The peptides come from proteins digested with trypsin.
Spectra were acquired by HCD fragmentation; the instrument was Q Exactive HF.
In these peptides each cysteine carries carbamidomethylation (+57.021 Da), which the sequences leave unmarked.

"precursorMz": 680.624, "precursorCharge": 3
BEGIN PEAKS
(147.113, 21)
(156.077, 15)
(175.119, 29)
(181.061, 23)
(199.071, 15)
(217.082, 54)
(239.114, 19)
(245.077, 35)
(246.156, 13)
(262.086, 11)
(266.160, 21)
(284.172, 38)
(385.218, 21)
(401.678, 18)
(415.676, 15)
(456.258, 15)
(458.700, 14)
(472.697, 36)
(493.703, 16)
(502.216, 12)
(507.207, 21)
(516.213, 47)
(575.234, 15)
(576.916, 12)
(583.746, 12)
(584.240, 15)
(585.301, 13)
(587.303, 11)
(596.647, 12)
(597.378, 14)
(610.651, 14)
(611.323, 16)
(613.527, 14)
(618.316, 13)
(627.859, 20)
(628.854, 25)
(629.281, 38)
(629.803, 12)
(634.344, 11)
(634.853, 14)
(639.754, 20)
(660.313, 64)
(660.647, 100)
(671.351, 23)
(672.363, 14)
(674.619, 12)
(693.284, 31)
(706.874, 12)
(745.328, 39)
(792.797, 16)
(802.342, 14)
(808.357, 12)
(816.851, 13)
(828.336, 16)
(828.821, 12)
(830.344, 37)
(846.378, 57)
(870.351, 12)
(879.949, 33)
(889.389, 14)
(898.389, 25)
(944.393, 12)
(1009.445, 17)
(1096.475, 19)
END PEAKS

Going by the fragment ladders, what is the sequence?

The precursor m/z of 680.624 at charge 3+ translates to a neutral mass of 2038.850 Da.

y series read C-terminus first; origin at water plus a proton (19.018):
y1 147.113: +128.095 = K
y2 284.172: +137.059 = H
y3 385.218: +101.046 = T
y4 456.258: +71.040 = A
y5 585.301: +129.043 = E
y6 745.328: +160.027 = C(+57.02)
y7 846.378: +101.050 = T
y8 1009.445: +163.067 = Y
y9 1096.475: +87.030 = S
The gap from the last y ion to the whole peptide (MH+) is 943.38, which corresponds to an unassigned stretch

The b series is read from the N-terminus and starts from a proton (1.007):
b2 245.077: +244.070 = a gap that may be D + E, or M(+15.99) + P (this step gives no order)
b? 693.284: +448.207 = an unassigned stretch
b? 830.344: +137.060 = H
b? 944.393: +114.049 = N

Partial sequence: [gap 244.070][gap 448.207]HNSYTCEATHK.

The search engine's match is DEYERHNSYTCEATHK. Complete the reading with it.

DE weighs 244.070, for the gap of 244.070.
YER weighs 448.207, for the gap of 448.207.
Whole peptide: calculated 2038.844 Da, measured 2038.850.

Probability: 0.99
Fragment assignments: 846.378 = y7, 217.082 = a2, 516.213 = b8(2+), 745.328 = y6, 284.172 = y2, 830.344 = b6, 472.697 = b7(2+), 245.077 = b2, 693.284 = b5, 898.389 = y14(2+), 507.207 = b8-H2O(2+), 385.218 = y3, 266.160 = y2-H2O, 147.113 = y1, 639.754 = b10-NH3(2+), 239.114 = internal-TH, 1096.475 = y9, 1009.445 = y8, 792.797 = b12(2+), 415.676 = b6(2+), 456.258 = y4, 889.389 = y14-H2O(2+), 585.301 = y5, 808.357 = y13-NH3(2+), 674.619 = precursor-H2O(3+), 944.393 = b7, 262.086 = internal-TC